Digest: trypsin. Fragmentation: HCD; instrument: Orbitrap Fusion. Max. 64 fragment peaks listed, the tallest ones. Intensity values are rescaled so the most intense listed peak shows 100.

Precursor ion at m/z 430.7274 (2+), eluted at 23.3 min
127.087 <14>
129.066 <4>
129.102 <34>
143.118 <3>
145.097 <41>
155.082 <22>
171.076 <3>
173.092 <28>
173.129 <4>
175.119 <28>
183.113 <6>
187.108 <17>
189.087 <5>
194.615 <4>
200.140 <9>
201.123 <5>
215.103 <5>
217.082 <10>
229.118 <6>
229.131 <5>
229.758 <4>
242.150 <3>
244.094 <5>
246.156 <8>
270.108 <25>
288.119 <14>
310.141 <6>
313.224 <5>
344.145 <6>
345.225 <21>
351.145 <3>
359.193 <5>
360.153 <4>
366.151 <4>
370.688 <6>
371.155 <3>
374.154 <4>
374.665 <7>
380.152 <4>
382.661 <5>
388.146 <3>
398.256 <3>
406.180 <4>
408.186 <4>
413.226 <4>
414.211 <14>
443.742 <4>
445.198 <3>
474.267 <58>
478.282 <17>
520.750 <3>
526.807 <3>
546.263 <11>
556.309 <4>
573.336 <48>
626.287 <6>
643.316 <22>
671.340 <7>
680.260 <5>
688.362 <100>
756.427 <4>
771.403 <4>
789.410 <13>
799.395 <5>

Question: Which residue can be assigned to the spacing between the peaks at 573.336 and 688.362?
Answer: Taking the difference yields 115.026, in agreement with aspartate (D), residue mass 115.027.

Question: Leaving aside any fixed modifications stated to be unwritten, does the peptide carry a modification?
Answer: No modifications to list.

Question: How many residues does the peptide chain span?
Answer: Residues: 8.

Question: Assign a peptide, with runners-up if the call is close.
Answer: ATDVEVAR
Probability: 99%

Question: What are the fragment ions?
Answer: 688.362 y6 | 474.267 y4 | 573.336 y5 | 145.097 a2 | 175.119 y1 | 173.092 b2 | 270.108 b3-H2O | 155.082 b2-H2O | 345.225 y3 | 187.108 int(DV-CO) | 288.119 b3 | 789.410 y7 | 217.082 int(TD) | 246.156 y2 | 671.340 y6-NH3 | 344.145 int(DVE) | 229.118 int(VE) | 215.103 int(DV) | 189.087 int(TD-CO) | 201.123 int(VE-CO) | 229.131 y2-NH3 | 771.403 y7-H2O | 556.309 y5-NH3

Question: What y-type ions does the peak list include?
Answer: y1, y2, y3, y4, y5, y6 and y7.

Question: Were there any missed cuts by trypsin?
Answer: None.